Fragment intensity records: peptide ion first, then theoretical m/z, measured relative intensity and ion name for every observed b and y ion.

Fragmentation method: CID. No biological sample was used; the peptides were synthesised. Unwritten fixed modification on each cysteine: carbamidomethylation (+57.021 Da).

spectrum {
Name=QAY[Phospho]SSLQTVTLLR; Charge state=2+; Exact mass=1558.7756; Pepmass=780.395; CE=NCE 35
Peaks
288.203 160 = y2
351.729 30 = y6 2+
401.287 210 = y3
415.758 20 = y7 2+
443.133 30 = b3
472.300 10 = y8 2+
502.335 999 = y4
515.816 10 = y9 2+
530.165 30 = b4
559.332 20 = y10 2+
601.403 340 = y5
617.197 470 = b5
680.847 80 = y11 2+
702.451 679 = y6
716.366 160 = y12 2+
730.281 130 = b6
830.509 529 = y7
858.339 120 = b7
943.594 230 = y8
959.387 40 = b8
1030.625 160 = y9
1058.455 90 = b9
1117.658 170 = y10
1159.503 20 = b10
1272.587 40 = b11
1360.687 90 = y11
1385.671 70 = b12
1431.724 20 = y12
}

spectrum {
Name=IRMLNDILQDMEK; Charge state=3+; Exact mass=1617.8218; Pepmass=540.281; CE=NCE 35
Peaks
201.120 30 = b3 2+
276.155 20 = y2
314.684 20 = b5 2+
325.644 50 = y5 2+
372.197 120 = b6 2+
382.186 310 = y6 2+
407.196 40 = y3
428.739 999 = b7 2+
438.728 80 = y7 2+
485.281 220 = b8 2+
496.242 30 = y8 2+
514.317 70 = b4
522.223 220 = y4
549.310 40 = b9 2+
553.263 20 = y9 2+
606.824 30 = b10 2+
609.805 30 = y10 2+
628.360 150 = b5
650.281 380 = y5
672.344 70 = b11 2+
736.865 190 = b12 2+
743.387 360 = b6
753.376 50 = y12 2+
763.365 999 = y6
856.471 250 = b7
876.450 20 = y7
969.555 30 = b8
}

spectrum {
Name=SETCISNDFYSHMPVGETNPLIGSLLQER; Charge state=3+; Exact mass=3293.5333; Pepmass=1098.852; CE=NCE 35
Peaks
432.220 40 = y3
478.160 20 = b4
545.304 80 = y4
563.335 80 = y10 2+
591.244 30 = b5
620.356 20 = y11 2+
658.388 50 = y5
670.880 20 = y12 2+
745.420 140 = y6
763.912 70 = y14 2+
792.319 20 = b7
802.442 999 = y7
835.335 20 = b14 2+
861.973 160 = y16 2+
884.869 40 = b15 2+
907.346 20 = b8
913.380 30 = b16 2+
915.526 240 = y8
927.493 70 = y17 2+
977.901 90 = b17 2+
996.023 60 = y18 2+
1028.610 140 = y9
1039.539 130 = y19 2+
1054.415 50 = b9
1085.446 210 = b19 2+
1121.070 70 = y20 2+
1125.663 659 = y10
1133.973 30 = b20 2+
1190.515 160 = b21 2+
1194.604 120 = y21 2+
1217.478 30 = b10
1239.706 200 = y11
1247.057 559 = b22 2+
1252.118 30 = y22 2+
1275.567 100 = b23 2+
1304.510 10 = b11
1309.139 180 = y23 2+
1319.083 50 = b24 2+
1340.753 90 = y12
1352.655 450 = y24 2+
1375.625 50 = b25 2+
1409.197 90 = y25 2+
1432.167 90 = b26 2+
1441.569 20 = b12
1469.796 30 = y13
1489.213 30 = y26 2+
1496.197 60 = b27 2+
1526.817 120 = y14
1539.737 50 = y27 2+
1560.718 50 = b28 2+
1572.609 90 = b13
1722.938 20 = y16
1768.731 120 = b15
1954.795 10 = b17
}

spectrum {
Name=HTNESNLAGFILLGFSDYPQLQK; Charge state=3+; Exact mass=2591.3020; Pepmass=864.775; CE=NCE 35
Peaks
275.171 30 = y2
388.255 40 = y3
516.314 20 = y4
536.246 30 = b10 2+
592.788 80 = b11 2+
613.367 739 = y5
648.335 20 = y11 2+
649.330 170 = b12 2+
683.274 30 = b6
704.877 10 = y12 2+
705.872 250 = b13 2+
734.383 230 = b14 2+
776.430 180 = y6
796.358 40 = b7
807.917 270 = b15 2+
834.953 20 = y14 2+
851.433 200 = b16 2+
891.457 220 = y7
908.947 130 = b17 2+
924.417 30 = b9
978.489 210 = y8
990.479 999 = b18 2+
1039.005 40 = b19 2+
1071.485 70 = b10
1103.034 120 = b20 2+
1125.557 150 = y9
1159.576 310 = b21 2+
1182.579 290 = y10
1184.569 100 = b11
1223.605 360 = b22 2+
1295.663 30 = y11
1297.654 60 = b12
1408.747 10 = y12
1410.738 50 = b13
}

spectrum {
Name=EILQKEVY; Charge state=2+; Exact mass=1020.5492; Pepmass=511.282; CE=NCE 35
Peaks
182.081 809 = y1
243.134 300 = b2
269.647 10 = y4 2+
281.150 240 = y2
333.676 20 = y5 2+
356.218 90 = b3
371.211 60 = b6 2+
390.219 380 = y6 2+
410.192 30 = y3
420.745 350 = b7 2+
446.761 50 = y7 2+
484.277 120 = b4
538.287 430 = y4
612.372 30 = b5
666.346 340 = y5
741.414 200 = b6
779.430 679 = y6
840.483 999 = b7
892.514 50 = y7
}

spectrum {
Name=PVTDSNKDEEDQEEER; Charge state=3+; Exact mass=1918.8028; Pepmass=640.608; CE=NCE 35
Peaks
197.128 20 = b2
298.176 10 = b3
304.162 40 = y2
413.203 20 = b4
433.204 30 = y3
493.725 10 = b9 2+
558.246 20 = b10 2+
562.247 40 = y4
614.278 10 = b6
615.760 60 = b11 2+
653.773 10 = y10 2+
679.789 10 = b12 2+
690.305 60 = y5
710.795 20 = y11 2+
744.310 20 = b13 2+
754.311 140 = y12 2+
805.332 50 = y6
808.832 10 = b14 2+
811.824 80 = y13 2+
862.348 999 = y14 2+
911.882 100 = y15 2+
934.375 30 = y7
1063.417 20 = y8
1178.444 20 = y9
}

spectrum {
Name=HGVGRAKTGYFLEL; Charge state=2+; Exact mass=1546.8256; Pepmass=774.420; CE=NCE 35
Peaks
261.145 20 = y2
294.156 20 = b3
374.229 10 = y3
507.279 20 = b5
514.275 40 = b10 2+
578.316 30 = b6
587.809 160 = b11 2+
627.846 10 = y11 2+
644.352 579 = b12 2+
677.380 30 = y12 2+
684.360 20 = y5
706.411 190 = b7
708.873 999 = b13 2+
741.382 60 = y6
807.458 20 = b8
842.429 10 = y7
864.480 20 = b9
970.524 10 = y8
1027.543 90 = b10
1041.562 10 = y9
1174.612 40 = b11
1254.684 40 = y11
1287.696 20 = b12
1353.753 30 = y12
1410.774 20 = y13
}